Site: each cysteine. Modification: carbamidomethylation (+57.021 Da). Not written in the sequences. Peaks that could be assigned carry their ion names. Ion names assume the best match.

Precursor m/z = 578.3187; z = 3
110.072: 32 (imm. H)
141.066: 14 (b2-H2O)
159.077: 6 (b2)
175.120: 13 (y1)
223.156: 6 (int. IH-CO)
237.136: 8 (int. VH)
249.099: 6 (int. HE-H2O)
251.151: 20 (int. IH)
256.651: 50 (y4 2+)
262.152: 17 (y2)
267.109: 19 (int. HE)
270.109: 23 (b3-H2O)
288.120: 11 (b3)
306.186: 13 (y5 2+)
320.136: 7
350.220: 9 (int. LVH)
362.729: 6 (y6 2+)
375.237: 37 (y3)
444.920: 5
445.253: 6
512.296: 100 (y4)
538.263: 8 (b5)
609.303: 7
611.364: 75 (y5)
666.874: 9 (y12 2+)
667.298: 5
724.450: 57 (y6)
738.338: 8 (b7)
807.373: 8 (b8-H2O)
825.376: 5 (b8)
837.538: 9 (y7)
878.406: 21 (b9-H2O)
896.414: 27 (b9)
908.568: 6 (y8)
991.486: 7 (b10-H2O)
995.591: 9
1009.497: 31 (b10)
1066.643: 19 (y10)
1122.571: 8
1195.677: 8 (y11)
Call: GTEIHEASAILVHLSR (confidence 0.99)
Precursor mass error: +4.3 ppm; Backbone bonds with an ion: 14 of 15; Protein match: Glutamine amidotransferase-like class 1 domain-containing protein 3, mitochondrial (GATD3, P0DPI2); Neutral mass: 1731.934 Da; Order not shown by the fragments: G1-T2

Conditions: The biological source of the sample is Homo sapiens. The fragments were produced by HCD.